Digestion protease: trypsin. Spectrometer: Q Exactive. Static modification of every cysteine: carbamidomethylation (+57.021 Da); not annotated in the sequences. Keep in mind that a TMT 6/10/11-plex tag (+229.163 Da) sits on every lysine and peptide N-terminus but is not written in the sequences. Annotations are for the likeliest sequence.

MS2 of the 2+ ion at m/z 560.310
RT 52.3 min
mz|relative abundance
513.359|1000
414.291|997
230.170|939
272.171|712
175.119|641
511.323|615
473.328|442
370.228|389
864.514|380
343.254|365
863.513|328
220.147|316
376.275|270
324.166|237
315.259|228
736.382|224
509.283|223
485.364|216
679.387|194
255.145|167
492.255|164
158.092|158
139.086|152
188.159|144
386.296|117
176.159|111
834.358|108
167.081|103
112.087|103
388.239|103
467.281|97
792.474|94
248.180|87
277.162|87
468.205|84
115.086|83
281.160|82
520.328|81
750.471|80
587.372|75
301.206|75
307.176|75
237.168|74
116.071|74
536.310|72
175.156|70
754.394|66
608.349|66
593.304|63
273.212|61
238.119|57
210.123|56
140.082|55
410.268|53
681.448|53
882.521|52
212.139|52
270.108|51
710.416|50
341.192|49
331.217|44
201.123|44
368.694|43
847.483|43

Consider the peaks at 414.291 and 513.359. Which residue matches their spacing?
Difference 99.068, in line with valine (V) (residue mass 99.068).

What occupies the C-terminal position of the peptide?
R, that is, arginine.

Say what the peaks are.
513.359 b3
414.291 b2
230.170 intact tag
272.171 y2
175.119 y1
511.323 p-H3PO4++
343.254 b1
315.259 a1
509.283 y5-H3PO4
485.364 a3
679.387 y7-H3PO4
255.145 y2-NH3
158.092 y1-NH3
386.296 a2
112.087 R-NH3 immonium
750.471 b6-H3PO4
608.349 y6-H3PO4
681.448 b5
341.192 y3-H3PO4

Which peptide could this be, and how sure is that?
LAVPAS(+79.97)PR
Certainty: confident
Could also be: none in contention

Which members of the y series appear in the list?
y1 and y2.

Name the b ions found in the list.
b1, b2, b3 and b5.

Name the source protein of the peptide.
Elongin BC and Polycomb repressive complex 2-associated protein (EPOP, A6NHQ4), residues 10 to 17.